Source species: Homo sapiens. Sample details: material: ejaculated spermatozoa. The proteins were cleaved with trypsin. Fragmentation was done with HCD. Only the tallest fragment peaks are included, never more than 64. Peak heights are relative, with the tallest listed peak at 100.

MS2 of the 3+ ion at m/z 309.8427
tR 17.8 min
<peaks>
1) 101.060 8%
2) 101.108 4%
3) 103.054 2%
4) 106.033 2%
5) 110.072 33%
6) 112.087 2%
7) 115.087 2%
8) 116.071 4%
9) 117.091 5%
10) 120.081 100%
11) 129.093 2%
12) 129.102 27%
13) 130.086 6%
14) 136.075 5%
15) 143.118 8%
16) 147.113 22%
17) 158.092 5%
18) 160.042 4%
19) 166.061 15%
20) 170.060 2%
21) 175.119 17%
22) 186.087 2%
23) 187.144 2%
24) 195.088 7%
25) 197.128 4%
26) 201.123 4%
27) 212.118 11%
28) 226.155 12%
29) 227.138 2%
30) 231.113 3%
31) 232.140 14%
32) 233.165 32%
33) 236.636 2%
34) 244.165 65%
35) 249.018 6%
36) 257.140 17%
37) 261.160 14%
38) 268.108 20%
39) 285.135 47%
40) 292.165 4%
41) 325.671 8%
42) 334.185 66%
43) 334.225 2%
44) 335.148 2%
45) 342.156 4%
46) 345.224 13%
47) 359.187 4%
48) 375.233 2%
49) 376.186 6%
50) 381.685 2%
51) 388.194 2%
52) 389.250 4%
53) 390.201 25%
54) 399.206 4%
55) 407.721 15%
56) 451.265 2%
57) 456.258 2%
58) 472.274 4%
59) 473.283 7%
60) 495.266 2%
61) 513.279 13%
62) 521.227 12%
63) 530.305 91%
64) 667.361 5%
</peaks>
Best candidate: IFHGQLGR (near certain, 99%)
PTMs: none; Precursor error: -2.5 ppm; Matched intensity: 62%; Species: Homo sapiens; Precursor neutral mass: 926.506 Da; Order taken from the database: none
Marked peaks: 120.08: Imm-F | 530.31: y5 | 334.19: y6++ | 285.14: int. FH | 110.07: Imm-H | 233.17: a2 | 257.14: y5-NH3++ | 175.12: y1 | 407.72: y7++ | 232.14: y2 | 261.16: b2 | 513.28: y5-NH3 | 345.22: y3 | 325.67: y6-NH3++ | 195.09: int. HG | 473.28: y4 | 667.36: y6 | 158.09: y1-NH3 | 342.16: int. FHG | 399.21: y7-NH3++ | 186.09: int. GQ | 456.26: y4-NH3 | 112.09: Imm-R-NH3